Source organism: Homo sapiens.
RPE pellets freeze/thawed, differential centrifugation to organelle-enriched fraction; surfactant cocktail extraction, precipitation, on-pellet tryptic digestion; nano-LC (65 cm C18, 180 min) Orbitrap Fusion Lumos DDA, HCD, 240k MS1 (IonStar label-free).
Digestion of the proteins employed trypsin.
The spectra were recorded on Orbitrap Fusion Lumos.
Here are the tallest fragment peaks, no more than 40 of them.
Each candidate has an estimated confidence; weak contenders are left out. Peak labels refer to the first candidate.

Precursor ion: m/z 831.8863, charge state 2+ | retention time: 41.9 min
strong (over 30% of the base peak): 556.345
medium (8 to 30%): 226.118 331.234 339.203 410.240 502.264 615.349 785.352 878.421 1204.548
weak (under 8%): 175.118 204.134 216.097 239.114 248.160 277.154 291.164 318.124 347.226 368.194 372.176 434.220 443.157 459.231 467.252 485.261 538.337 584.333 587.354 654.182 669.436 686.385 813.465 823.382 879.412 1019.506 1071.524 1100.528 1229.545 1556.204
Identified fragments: 175.118 [y1] | 434.220 [y3] | 878.421 [y7] | 1204.548 [y10] | 216.097 [b2] | 459.231 [b4] | 785.352 [b7] | 1100.528 [b10] | 1229.545 [b11] | 318.124 [y2-NH3] | 823.382 [p-NH3++]
Proposed sequence: SQSRPNDIMAEVC(cam)R
Confidence: very likely
Other contenders: nothing close
Modified residues: carbamidomethylation on C13 | Molecular formula: C65H111N23O24S2 | Monoisotopic mass: 1661.7614 Da | Observed mass: 1661.758 Da